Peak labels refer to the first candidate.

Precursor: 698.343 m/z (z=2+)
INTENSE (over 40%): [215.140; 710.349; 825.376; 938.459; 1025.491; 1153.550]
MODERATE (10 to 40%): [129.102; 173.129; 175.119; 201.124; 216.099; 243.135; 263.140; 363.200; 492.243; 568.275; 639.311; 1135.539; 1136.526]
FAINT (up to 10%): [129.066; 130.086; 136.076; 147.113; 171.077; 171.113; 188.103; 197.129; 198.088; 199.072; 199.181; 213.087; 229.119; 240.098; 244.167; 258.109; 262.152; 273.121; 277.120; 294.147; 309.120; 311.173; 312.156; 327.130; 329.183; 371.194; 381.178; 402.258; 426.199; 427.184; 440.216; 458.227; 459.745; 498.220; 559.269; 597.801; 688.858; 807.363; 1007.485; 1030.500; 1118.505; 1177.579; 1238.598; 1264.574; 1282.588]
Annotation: y1 +R (175.119), y2 +S (262.152), y3 +T (363.200), y4 +E (492.243), y5 +F (639.311), y6 +A (710.349), y7 +D (825.376), y8 +L (938.459), y9 +S (1025.491), y10 +Q (1153.550), y11 +E (1282.588), b2 +LE (243.135), b3 +Q (371.194), b4 +S (458.227), y7-H2O (807.363), y9-H2O (1007.485), y10-H2O (1135.539), y10-NH3 (1136.526), y10-H2O(2+) (568.275), y11-H2O (1264.574), b4-H2O (440.216), a2 (215.140), int SL-CO (173.129), int QS-CO (188.103), int QS-H2O (198.088), int SL (201.124), int QS (216.099), int LD (229.119), int EQ-H2O (240.098), int EQ (258.109), int FE (277.120), int QSL-H2O (311.173), int QSL (329.183)
Proposed sequence: LEQSLDAFETSR (99%)
Modified residues: none
Molecular formula: C59H94N16O23
Intensity explained: 82%
Cleavages seen: 11 of 11
Observed mass: 1394.671 Da

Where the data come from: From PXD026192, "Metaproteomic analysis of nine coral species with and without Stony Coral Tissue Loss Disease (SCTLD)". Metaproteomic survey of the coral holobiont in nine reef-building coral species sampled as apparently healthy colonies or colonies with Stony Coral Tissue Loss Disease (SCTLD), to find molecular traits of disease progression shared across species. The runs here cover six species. Sample conditions: organism: Pseudodiploria clivosa; material: coral nubbin (tissue with skeleton). Digestion: trypsin. The instrument in this experiment was Orbitrap Fusion Lumos.